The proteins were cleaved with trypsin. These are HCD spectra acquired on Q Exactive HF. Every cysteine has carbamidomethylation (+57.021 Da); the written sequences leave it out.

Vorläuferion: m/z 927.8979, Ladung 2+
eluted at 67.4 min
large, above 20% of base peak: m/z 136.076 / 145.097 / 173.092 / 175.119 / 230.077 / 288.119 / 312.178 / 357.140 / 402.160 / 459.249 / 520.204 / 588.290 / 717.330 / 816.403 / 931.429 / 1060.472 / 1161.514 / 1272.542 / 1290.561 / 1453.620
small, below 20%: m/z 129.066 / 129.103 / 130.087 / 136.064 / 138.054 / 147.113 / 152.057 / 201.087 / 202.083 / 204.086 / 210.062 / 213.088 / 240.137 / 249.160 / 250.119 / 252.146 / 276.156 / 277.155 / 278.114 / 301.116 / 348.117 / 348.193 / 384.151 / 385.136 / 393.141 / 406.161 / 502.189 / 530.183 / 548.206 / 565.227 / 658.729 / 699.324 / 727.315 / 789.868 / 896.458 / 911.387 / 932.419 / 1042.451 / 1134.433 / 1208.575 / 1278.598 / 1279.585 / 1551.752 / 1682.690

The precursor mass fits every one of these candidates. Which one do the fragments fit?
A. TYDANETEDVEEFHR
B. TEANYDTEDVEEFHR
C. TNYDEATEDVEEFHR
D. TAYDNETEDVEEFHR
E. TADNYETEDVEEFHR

E, sequence TADNYETEDVEEFHR.

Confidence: secure, 99%
Assigned peaks: 136.076 = immonium Y, 145.097 = a2, 173.092 = b2, 175.119 = y1, 202.083 = int. DN-CO, 230.077 = int. DN, 250.119 = int. NY-CO, 278.114 = int. NY, 288.119 = b3, 301.116 = int. ADN, 312.178 = y2, 384.151 = b4-H2O, 385.136 = b4-NH3, 393.141 = int. DNY, 402.160 = b4, 406.161 = int. EEF, 459.249 = y3, 548.206 = b5-NH3, 565.227 = b5, 588.290 = y4, 699.324 = y5-H2O, 717.330 = y5, 727.315 = y11++, 816.403 = y6, 931.429 = y7, 1042.451 = y8-H2O, 1060.472 = y8, 1161.514 = y9, 1272.542 = y10-H2O, 1290.561 = y10, 1453.620 = y11, 1682.690 = y13